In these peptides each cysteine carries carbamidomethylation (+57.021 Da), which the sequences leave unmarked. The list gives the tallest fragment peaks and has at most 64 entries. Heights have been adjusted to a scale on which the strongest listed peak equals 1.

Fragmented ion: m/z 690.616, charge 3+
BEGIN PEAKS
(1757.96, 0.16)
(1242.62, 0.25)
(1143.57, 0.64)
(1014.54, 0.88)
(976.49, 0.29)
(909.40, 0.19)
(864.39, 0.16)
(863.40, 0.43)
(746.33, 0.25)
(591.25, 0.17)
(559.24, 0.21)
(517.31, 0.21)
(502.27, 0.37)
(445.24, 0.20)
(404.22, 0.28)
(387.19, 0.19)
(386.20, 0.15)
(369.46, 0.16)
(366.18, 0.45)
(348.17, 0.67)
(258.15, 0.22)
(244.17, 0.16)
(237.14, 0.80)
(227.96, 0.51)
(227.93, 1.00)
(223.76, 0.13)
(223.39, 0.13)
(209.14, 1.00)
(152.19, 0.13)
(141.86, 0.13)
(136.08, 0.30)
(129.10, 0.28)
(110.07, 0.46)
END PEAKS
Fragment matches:
129.10: y1-H2O
136.08: Imm-Y
244.17: y2
258.15: b2
387.19: b3
445.24: y4
502.27: y5
746.33: y7
909.40: y8
Top hit: KEEEEEEEEYDEGSNPK
Assignment confidence: 90%
Competing matches: n/a
Formula: C84H124N20O41 | Bonds covered: 7 of 16 | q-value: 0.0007 | Order not shown by the fragments: K1-E2, D11-E12, S14-N15, P16-K17
Further peaks fit a co-eluting peptide: HVEPNNTAIQEK (2+), giving b2 237.14, b3 366.18, y3 404.22, b8 863.40, b9 976.49, y10 1143.57

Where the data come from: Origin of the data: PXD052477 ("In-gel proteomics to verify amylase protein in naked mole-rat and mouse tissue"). Species in the dataset: Mus musculus and Heterocephalus glaber. Experimental condition: extract: in-gel tryptic digest. Protein cleavage by trypsin. Mass spectrometer: Orbitrap Exploris 480. Fragmentation method: HCD.